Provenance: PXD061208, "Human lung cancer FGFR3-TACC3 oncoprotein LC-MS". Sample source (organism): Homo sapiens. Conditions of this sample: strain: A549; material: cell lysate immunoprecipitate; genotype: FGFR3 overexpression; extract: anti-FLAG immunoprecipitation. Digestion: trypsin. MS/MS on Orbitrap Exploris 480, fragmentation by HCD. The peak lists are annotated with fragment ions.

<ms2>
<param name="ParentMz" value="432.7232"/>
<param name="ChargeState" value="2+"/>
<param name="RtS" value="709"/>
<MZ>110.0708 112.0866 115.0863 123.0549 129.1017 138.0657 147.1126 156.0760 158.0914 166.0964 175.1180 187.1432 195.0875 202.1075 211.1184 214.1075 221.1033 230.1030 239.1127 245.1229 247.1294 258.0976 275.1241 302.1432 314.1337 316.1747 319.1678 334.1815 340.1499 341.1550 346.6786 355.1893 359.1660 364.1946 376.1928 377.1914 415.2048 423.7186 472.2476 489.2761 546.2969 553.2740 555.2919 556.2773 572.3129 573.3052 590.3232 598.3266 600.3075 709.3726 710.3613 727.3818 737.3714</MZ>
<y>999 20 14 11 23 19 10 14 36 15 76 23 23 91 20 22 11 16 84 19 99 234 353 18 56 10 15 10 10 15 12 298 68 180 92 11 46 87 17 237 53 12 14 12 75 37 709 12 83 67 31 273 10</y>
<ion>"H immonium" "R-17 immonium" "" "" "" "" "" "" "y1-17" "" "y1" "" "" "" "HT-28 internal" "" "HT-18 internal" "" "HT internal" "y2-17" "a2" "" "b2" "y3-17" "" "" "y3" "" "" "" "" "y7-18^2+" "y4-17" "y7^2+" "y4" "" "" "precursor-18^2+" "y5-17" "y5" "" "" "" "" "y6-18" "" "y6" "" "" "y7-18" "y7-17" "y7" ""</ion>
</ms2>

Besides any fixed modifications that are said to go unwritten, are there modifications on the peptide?
Modifications to report: none.

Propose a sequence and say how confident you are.
HHTIGGSR
How sure: 99%

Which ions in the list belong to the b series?
b2.

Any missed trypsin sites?
No.

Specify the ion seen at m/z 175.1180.
m/z 175.1180 corresponds to y1, i.e. the last residue (R), charge 1+.

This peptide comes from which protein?
Large ribosomal subunit protein eL15 (RPL15, P61313), residues 181 to 188.